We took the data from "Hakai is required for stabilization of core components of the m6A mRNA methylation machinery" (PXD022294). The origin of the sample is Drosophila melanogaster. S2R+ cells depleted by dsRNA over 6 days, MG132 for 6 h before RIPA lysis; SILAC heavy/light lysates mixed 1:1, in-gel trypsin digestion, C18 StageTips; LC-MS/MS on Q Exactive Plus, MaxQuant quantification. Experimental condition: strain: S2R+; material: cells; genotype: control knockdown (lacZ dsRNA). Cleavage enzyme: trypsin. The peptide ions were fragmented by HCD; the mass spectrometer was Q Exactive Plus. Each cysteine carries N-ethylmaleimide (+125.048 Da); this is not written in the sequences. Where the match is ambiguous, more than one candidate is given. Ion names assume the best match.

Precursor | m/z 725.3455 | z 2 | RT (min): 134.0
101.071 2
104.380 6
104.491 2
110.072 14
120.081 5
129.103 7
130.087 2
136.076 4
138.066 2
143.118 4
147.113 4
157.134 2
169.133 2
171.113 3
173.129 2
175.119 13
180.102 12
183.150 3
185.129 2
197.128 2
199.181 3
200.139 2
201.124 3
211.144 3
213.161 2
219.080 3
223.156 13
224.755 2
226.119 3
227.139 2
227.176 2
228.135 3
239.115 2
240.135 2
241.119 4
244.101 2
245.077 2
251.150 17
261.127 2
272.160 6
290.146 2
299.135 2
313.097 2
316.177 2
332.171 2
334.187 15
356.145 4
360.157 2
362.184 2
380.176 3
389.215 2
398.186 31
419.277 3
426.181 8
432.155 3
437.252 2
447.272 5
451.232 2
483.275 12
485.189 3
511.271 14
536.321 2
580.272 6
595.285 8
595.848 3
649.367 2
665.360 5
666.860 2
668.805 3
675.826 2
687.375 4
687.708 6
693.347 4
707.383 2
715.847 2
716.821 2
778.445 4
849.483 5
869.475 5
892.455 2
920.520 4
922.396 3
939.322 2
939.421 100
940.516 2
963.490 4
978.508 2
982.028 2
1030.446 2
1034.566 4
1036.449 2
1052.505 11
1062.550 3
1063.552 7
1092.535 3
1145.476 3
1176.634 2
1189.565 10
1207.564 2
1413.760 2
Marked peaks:
y1 175.119
y3 451.232
y4 580.272
y7 939.421
y8 1052.505
y9 1189.565
y9 2+ 595.285
y10 2+ 668.805
b2 261.127
b3 398.186
b4 511.271
y7-NH3 922.396
b2-CH4SO 197.128
b3-CH4SO 334.187
b3-H2O 380.176
b4-CH4SO 447.272
a4 483.275
p-CH4SO 2+ 693.347
int IP-CO 183.150
int IP 211.144
int HI-CO 223.156
int DE 245.077
int HI 251.150
int PFD 360.157
imm. H 110.072
imm. F 120.081
Peptide: LM[Oxidation]HIPFDEFER
Match confidence: confident
Modified residues: oxidation on M2
Calculated mass: 1448.6758 Da
Share of listed intensity explained: 58%
From protein: Dynein heavy chain, cytoplasmic (Dhc64C, P37276)
Residues: 401-411
Precursor neutral mass: 1448.676 Da